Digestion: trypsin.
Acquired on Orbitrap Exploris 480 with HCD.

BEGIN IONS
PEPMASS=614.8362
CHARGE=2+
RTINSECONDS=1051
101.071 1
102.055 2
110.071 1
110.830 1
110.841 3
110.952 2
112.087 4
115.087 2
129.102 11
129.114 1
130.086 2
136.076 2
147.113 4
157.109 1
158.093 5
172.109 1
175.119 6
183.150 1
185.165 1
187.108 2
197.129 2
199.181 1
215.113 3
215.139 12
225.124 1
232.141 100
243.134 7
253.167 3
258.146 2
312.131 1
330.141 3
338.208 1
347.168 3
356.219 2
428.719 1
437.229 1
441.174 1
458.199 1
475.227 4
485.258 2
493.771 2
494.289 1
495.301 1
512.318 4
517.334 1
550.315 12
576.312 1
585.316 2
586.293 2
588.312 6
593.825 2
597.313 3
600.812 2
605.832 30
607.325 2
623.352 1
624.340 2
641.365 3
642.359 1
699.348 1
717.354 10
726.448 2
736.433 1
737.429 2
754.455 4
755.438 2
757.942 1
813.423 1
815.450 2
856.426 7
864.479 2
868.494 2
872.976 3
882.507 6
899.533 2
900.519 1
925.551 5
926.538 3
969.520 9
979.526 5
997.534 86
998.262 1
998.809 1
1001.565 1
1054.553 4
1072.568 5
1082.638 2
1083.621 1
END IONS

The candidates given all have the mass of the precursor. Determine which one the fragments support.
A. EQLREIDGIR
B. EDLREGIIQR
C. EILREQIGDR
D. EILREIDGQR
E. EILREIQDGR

E fits best.

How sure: 99%
Ions assigned: y(1) +R (175.12), y(2) +G (232.14), y(3) +D (347.17), y(4) +Q (475.23), y(5) +I (588.31), y(6) +E (717.35), y(7)++ +R (437.23), y(8)++ +L (493.77), y(9)++ +I (550.32), b(2) +EI (243.13), b(3) +L (356.22), b(4) +R (512.32), b(5) +E (641.37), b(7) +IQ (882.51), b(8) +D (997.53), b(9) +G (1054.55), y(1)-H2O (157.11), y(1)-NH3 (158.09), y(2)-NH3 (215.11), y(3)-NH3 (330.14), y(4)-NH3 (458.20), y(6)-H2O (699.35), y(7)-NH3 (856.43), y(7)-NH3++ (428.72), y(8)-NH3 (969.52), y(8)-NH3++ (485.26), b(2)-H2O (225.12), b(3)-H2O (338.21), b(5)-H2O (623.35), b(5)-NH3 (624.34), b(6)-H2O (736.43), b(8)-H2O (979.53), a(1) (102.06), a(2) (215.14), prec-H2O++ (605.83), immonium Q (101.07), immonium R-NH3 (112.09), immonium R (129.11)